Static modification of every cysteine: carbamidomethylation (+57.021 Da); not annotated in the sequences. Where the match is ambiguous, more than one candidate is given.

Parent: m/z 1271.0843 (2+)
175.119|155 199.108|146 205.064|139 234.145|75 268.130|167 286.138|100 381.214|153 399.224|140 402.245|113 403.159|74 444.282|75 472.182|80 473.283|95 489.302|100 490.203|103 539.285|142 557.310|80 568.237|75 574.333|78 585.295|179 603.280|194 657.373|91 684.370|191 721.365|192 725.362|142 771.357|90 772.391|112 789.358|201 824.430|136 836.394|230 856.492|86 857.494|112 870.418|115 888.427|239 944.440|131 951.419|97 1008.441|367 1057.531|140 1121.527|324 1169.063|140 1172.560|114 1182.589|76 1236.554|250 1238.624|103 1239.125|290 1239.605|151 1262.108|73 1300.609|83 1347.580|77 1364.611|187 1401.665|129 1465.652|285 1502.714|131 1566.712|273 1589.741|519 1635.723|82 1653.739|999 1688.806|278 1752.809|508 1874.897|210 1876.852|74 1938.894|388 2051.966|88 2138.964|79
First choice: GM(ox)PTSLWVSTTQDLGDDM(ox)TANLR [0.99]
Chemical formula: C105H169N29O40S2 | Source protein: Adhesin domain-containing protein (Esi_0024_0144, D8LJ91) | Neutral mass: 2540.154 Da
Fragment assignments: y(1) 175.119 | int. PT 199.108 | b(2) 205.064 | int. PTS-18 268.130 | int. PTS 286.138 | int. PTSL 399.224 | y(3) 402.245 | b(5)-18 472.182 | y(4) 473.283 | b(6)-64 539.285 | y(5)-17 557.310 | y(5) 574.333 | b(6) 603.280 | int. PTSLWV 684.370 | y(6) 721.365 | b(7)-64 725.362 | b(7)-18 771.357 | y(7)-64 772.391 | b(7) 789.358 | b(8)-64 824.430 | y(7) 836.394 | b(8)-18 870.418 | b(8) 888.427 | y(9)-64 944.440 | y(8) 951.419 | y(9) 1008.441 | y(10)-64 1057.531 | y(10) 1121.527 | y(21)^2 1169.063 | y(11)-64 1172.560 | y(11) 1236.554 | y(12)-64 1300.609 | y(12)-17 1347.580 | y(12) 1364.611 | y(13)-64 1401.665 | y(13) 1465.652 | y(14)-64 1502.714 | y(14) 1566.712 | y(15)-64 1589.741 | y(15)-18 1635.723 | y(15) 1653.739 | y(16)-64 1688.806 | y(16) 1752.809 | y(17)-64 1874.897 | y(17) 1938.894 | y(18) 2051.966

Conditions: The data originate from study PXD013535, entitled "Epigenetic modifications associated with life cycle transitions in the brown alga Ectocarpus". The sample is from Ectocarpus siliculosus. The digestion used trypsin. The measurements used Q Exactive HF-X as the mass spectrometer and HCD for fragmentation.